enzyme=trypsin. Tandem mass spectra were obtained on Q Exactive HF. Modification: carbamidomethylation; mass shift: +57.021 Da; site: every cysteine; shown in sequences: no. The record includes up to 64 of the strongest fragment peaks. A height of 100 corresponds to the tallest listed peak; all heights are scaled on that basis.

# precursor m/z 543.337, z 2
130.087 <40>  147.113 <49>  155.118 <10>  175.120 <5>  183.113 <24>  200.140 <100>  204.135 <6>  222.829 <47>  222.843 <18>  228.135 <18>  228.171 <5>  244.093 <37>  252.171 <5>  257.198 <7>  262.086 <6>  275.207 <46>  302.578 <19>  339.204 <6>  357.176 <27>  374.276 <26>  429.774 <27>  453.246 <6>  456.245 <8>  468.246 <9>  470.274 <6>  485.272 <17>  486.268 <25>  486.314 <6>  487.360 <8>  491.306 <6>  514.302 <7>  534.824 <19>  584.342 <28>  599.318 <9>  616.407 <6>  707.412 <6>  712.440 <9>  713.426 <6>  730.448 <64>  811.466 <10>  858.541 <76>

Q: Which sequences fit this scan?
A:
#1 NLKNEIVKK	confident

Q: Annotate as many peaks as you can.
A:
| m/z | ion |
|---|---|
| 130.087 | y(1)-NH3 |
| 147.113 | y(1) |
| 200.140 | a(2) |
| 228.135 | b(2) |
| 228.171 | int VK |
| 244.093 | int NE |
| 257.198 | y(2)-H2O |
| 275.207 | y(2) |
| 339.204 | b(3)-NH3 |
| 357.176 | int NEI |
| 374.276 | y(3) |
| 429.774 | y(7)++ |
| 453.246 | b(4)-NH3 |
| 456.245 | int NEIV |
| 470.274 | b(4) |
| 485.272 | int LKNE |
| 486.314 | y(8)++ |
| 487.360 | y(4) |
| 534.824 | p-NH3++ |
| 599.318 | b(5) |
| 616.407 | y(5) |
| 712.440 | y(6)-H2O |
| 713.426 | y(6)-NH3 |
| 730.448 | y(6) |
| 811.466 | b(7) |
| 858.541 | y(7) |

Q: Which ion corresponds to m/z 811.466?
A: Identity of m/z 811.466: b(7) - the first 7 residues (NLKNEIV), charge 1+.

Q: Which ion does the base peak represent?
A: The ion a(2) gives the peak at m/z 200.140; it corresponds to the first 2 residues (NL), charge 1+, minus CO.

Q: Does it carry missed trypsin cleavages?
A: 2 found, after K3 and K8.

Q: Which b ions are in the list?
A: b2, b4, b5 and b7.